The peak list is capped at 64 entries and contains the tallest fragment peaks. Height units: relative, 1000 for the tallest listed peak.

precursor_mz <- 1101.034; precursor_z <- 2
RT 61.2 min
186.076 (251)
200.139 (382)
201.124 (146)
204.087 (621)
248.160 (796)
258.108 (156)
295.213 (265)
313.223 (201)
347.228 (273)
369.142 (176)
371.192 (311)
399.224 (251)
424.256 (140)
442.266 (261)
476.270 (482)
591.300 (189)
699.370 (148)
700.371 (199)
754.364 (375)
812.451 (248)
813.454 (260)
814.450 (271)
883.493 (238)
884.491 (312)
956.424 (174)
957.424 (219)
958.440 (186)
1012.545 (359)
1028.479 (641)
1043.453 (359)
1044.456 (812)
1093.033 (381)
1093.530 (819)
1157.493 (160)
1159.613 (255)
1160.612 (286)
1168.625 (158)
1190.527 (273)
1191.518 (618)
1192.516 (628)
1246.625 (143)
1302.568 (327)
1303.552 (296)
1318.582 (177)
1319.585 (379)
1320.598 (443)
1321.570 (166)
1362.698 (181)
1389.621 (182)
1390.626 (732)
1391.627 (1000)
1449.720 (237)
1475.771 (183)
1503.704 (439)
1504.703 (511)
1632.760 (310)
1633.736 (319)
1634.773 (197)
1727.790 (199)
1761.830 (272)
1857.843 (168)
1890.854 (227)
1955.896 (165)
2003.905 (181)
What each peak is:
- y2 +TK, 248.16
- y3 +V, 347.23
- y4 +E, 476.27
- y5 +D, 591.30
- y6 +Y, 754.36
- y8 +SD, 956.42
- y9 +S, 1043.45
- y10 +F, 1190.53
- y11 +Q, 1318.58
- y12 +A, 1389.62
- b2 +AK, 200.14
- b3 +L, 313.22
- b4 +E, 442.27
- b6 +QE, 699.37
- b7 +L, 812.45
- b8 +A, 883.49
- b3-H2O, 295.21
- b4-H2O, 424.26
- LEQ internal, 371.19
- b7 isotope, 813.45
- b7 2nd isotope, 814.45
Best hit: AKLEQELAQFSSDYDEVTK - very high
Chemical formula: C96H149N23O36; Calculated monoisotopic mass: 2200.0536 Da; Intensity explained: 29%; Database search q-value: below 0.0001; Taxon: Diaphorina citri; Observed mass: 2200.053 Da

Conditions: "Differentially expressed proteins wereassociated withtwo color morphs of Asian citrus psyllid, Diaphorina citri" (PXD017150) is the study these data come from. Source organism: Diaphorina citri. The study compares protein profiles of blue and non-blue (gray and yellow) color morphs of the Asian citrus psyllid, which differ in flight capacity and in how efficiently they transmit the Huanglongbing-associated bacterium. It also asks how infection with that bacterium changes the abundance of immunity-related proteins in each morph. Proteolysis: trypsin. Spectra from Q Exactive.